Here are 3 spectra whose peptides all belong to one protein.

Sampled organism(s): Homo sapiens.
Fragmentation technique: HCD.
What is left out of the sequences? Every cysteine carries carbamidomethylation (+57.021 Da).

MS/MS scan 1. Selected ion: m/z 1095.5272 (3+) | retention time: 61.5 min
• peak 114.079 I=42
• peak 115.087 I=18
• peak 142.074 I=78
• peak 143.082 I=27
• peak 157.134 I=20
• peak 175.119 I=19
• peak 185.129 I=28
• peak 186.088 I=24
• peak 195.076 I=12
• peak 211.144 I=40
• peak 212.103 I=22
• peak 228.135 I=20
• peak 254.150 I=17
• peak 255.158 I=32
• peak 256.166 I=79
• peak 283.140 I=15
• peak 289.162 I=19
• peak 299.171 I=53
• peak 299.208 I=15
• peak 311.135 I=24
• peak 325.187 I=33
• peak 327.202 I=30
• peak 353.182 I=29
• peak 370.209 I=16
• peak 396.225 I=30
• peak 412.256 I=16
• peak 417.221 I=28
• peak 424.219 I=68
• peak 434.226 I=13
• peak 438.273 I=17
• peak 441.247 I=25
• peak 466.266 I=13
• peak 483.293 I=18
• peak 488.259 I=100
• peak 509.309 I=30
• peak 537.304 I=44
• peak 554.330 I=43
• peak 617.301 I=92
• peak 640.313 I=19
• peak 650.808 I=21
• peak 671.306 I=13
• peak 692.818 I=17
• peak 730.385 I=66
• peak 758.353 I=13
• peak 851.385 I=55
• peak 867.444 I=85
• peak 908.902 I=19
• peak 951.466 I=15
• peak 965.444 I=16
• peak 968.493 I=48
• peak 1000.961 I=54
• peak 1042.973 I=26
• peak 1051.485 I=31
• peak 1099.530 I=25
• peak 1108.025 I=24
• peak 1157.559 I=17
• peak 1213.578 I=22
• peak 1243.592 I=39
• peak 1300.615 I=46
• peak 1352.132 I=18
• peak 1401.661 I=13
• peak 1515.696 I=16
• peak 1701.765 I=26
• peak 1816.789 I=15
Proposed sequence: [Carbamyl]-ALANLCIGDVITAIDGENTSNMTHLEAQNR
Probability: 95%
Marked peaks: {"internal-LA-CO": 157.13, "y1": 175.12, "internal-LA": 185.13, "internal-AN": 186.09, "b2": 228.14, "y2": 289.16, "b3": 299.17, "internal-LANL": 412.26, "y3": 417.22, "y7 2+": 434.23, "y4": 488.26, "y5": 617.30, "y11 2+": 650.81, "y12-NH3 2+": 692.82, "y6": 730.39, "y13 2+": 758.35, "y15 2+": 851.39, "y7": 867.44, "y16 2+": 908.90, "y8-NH3": 951.47, "y17 2+": 965.44, "y8": 968.49, "y18 2+": 1000.96, "y19-NH3 2+": 1042.97, "y19 2+": 1051.49, "y9": 1099.53, "y20 2+": 1108.03, "y21 2+": 1157.56, "y10": 1213.58, "y23 2+": 1243.59, "y11": 1300.62, "y12": 1401.66, "y13": 1515.70, "y15": 1701.77, "y16": 1816.79}

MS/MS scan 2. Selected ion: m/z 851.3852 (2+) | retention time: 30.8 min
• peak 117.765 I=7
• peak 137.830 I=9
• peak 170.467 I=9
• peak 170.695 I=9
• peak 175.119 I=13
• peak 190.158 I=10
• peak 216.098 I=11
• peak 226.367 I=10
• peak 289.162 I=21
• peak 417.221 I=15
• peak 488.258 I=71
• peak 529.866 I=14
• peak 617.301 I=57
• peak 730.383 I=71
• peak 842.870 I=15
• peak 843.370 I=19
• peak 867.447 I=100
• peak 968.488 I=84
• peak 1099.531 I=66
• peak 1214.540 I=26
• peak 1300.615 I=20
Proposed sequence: GENTSNMTHLEAQNR
Probability: 99%
Marked peaks: {"y1": 175.12, "internal-NT": 216.10, "y2": 289.16, "y3": 417.22, "y4": 488.26, "y5": 617.30, "y6": 730.38, "precursor-NH3 2+": 842.87, "precursor-NH3 2+ isotope": 843.37, "y7": 867.45, "y8": 968.49, "y9": 1099.53, "y11": 1300.62}

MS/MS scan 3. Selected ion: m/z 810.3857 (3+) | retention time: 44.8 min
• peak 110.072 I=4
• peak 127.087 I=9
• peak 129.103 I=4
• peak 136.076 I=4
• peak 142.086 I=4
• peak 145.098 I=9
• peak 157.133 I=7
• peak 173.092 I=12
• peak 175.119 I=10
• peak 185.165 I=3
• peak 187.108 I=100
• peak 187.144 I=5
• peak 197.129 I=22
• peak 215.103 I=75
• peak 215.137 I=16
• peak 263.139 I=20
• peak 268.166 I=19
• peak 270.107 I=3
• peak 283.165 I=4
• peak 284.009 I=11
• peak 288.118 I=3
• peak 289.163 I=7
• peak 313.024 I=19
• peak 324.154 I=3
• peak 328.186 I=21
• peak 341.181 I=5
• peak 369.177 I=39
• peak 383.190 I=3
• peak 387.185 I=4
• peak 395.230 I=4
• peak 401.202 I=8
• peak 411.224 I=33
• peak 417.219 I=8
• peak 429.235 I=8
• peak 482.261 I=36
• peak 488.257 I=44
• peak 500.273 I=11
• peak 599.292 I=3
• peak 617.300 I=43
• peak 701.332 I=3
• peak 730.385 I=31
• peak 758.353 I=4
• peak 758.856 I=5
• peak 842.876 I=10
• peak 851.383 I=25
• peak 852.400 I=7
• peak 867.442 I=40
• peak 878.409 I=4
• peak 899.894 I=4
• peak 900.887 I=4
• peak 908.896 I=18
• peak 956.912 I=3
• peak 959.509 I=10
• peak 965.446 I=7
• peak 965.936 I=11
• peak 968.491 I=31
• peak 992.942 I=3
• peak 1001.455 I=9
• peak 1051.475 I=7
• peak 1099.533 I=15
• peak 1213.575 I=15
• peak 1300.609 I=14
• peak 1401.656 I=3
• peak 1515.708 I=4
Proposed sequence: DVITAIDGENTSNMTHLEAQNR
Probability: 99%
Marked peaks: {"imm. H": 110.07, "internal-TA-CO": 145.10, "internal-TA": 173.09, "y1": 175.12, "a2": 187.11, "b2": 215.10, "y2": 289.16, "b3": 328.19, "internal-TAID": 401.20, "b4-H2O": 411.22, "y3": 417.22, "b4": 429.24, "b5-H2O": 482.26, "y4": 488.26, "b5": 500.27, "y5-H2O": 599.29, "y5": 617.30, "y12 2+": 701.33, "y6": 730.39, "y13 2+": 758.35, "y13 2+ isotope": 758.86, "y15-NH3 2+": 842.88, "y15 2+": 851.38, "y7": 867.44, "y16-H2O 2+": 899.89, "y16 2+": 908.90, "y17 2+": 965.45, "y8": 968.49, "y19 2+": 1051.48, "y9": 1099.53, "y10": 1213.58, "y11": 1300.61, "y12": 1401.66, "y13": 1515.71}

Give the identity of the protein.
PDZ and LIM domain protein 1 (PDLIM1, O00151).

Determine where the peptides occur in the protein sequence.
ALANLCIGDVITAIDGENTSNMTHLEAQNR (40-69), DVITAIDGENTSNMTHLEAQNR (48-69), GENTSNMTHLEAQNR (55-69).

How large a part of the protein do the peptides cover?
Together they cover 30 out of 329 residues (9%).